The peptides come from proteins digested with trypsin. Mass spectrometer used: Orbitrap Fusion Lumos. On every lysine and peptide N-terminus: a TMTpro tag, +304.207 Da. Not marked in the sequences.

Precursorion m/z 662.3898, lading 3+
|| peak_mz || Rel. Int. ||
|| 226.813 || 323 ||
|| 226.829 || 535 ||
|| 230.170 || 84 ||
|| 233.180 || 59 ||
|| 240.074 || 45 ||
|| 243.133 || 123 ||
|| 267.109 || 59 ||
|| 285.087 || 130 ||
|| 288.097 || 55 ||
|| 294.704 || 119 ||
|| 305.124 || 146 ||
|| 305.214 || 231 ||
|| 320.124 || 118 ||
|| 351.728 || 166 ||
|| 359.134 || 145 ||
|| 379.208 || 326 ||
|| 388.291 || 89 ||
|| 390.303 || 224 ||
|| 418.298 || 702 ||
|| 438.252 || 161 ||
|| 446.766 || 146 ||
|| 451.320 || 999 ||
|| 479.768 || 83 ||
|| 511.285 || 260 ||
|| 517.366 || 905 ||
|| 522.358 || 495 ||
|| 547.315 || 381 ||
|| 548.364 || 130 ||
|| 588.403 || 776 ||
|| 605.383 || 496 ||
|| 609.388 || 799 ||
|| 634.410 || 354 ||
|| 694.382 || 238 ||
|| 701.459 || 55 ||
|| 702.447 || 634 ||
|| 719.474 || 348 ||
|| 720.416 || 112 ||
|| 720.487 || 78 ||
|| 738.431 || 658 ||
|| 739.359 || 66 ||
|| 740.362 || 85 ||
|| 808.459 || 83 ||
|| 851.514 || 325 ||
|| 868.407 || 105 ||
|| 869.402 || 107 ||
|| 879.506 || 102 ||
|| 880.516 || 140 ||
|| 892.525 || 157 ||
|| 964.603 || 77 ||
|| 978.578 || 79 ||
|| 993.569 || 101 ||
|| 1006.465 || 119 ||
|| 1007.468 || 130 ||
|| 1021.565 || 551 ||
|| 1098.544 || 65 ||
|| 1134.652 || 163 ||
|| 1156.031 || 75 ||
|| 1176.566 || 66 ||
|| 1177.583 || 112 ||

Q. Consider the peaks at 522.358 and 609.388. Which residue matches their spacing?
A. Spacing 87.030 -> serine (S), residue mass 87.032.

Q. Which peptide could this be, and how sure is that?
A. {"IVANW[Trp->Kynurenin]EIIESAK": "fairly confident, 90%"}

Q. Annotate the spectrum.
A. {"451.32": "y1", "522.36": "y2", "609.39": "y3", "738.43": "y4", "851.51": "y5", "964.60": "y6", "418.30": "b1", "517.37": "b2", "588.40": "b3", "702.45": "b4", "892.53": "b5", "1021.57": "b6", "1134.65": "b7", "720.42": "y4-H2O", "390.30": "a1", "993.57": "a6", "243.13": "internal-EI", "305.12": "internal-NW[Trp->Kynurenin]", "320.12": "internal-W[Trp->Kynurenin]E", "305.21": "cleaved tag"}